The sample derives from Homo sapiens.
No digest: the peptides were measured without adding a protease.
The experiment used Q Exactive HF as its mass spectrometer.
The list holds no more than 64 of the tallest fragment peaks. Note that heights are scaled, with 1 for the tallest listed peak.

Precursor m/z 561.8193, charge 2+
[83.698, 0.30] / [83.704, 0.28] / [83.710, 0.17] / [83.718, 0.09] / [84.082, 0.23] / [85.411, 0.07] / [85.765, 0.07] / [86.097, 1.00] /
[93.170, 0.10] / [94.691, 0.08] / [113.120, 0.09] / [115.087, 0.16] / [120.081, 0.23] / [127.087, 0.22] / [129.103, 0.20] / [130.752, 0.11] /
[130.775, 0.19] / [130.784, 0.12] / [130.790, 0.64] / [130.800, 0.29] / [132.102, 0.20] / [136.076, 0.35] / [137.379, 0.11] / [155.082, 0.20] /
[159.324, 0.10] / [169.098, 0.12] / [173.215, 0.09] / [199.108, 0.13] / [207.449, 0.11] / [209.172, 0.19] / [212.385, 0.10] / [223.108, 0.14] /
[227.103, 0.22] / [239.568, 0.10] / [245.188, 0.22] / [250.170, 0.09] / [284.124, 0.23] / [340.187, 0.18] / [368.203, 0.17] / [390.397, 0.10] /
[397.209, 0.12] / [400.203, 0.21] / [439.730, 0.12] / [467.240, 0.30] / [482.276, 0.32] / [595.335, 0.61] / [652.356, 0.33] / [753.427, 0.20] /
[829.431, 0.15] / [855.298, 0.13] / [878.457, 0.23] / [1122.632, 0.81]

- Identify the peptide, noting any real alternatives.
  - RYFKGPELL (high, 99%)

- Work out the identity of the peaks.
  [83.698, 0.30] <unassigned> / [83.704, 0.28] <unassigned> / [83.710, 0.17] <unassigned> / [83.718, 0.09] <unassigned> / [84.082, 0.23] <immonium K-NH3> / [85.411, 0.07] <unassigned> / [85.765, 0.07] <unassigned> / [86.097, 1.00] <immonium L/I> /
[93.170, 0.10] <unassigned> / [94.691, 0.08] <unassigned> / [113.120, 0.09] <unassigned> / [115.087, 0.16] <unassigned> / [120.081, 0.23] <immonium F> / [127.087, 0.22] <unassigned> / [129.103, 0.20] <unassigned> / [130.752, 0.11] <unassigned> /
[130.775, 0.19] <unassigned> / [130.784, 0.12] <unassigned> / [130.790, 0.64] <unassigned> / [130.800, 0.29] <unassigned> / [132.102, 0.20] <y1> / [136.076, 0.35] <immonium Y> / [137.379, 0.11] <unassigned> / [155.082, 0.20] <unassigned> /
[159.324, 0.10] <unassigned> / [169.098, 0.12] <unassigned> / [173.215, 0.09] <unassigned> / [199.108, 0.13] <unassigned> / [207.449, 0.11] <unassigned> / [209.172, 0.19] <unassigned> / [212.385, 0.10] <unassigned> / [223.108, 0.14] <unassigned> /
[227.103, 0.22] <unassigned> / [239.568, 0.10] <unassigned> / [245.188, 0.22] <y2> / [250.170, 0.09] <unassigned> / [284.124, 0.23] <internal GPE> / [340.187, 0.18] <internal PEL> / [368.203, 0.17] <unassigned> / [390.397, 0.10] <unassigned> /
[397.209, 0.12] <internal GPEL> / [400.203, 0.21] <unassigned> / [439.730, 0.12] <b7++> / [467.240, 0.30] <b3> / [482.276, 0.32] <unassigned> / [595.335, 0.61] <b4> / [652.356, 0.33] <b5> / [753.427, 0.20] <unassigned> /
[829.431, 0.15] <unassigned> / [855.298, 0.13] <unassigned> / [878.457, 0.23] <b7> / [1122.632, 0.81] <precursor>

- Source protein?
  Casein kinase II subunit alpha (CSNK2A1, P68400), residues 195 to 203; the same sequence is also encoded elsewhere (other genes: 2).

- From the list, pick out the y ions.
  y1 and y2.

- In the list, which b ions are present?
  b3, b4, b5 and b7.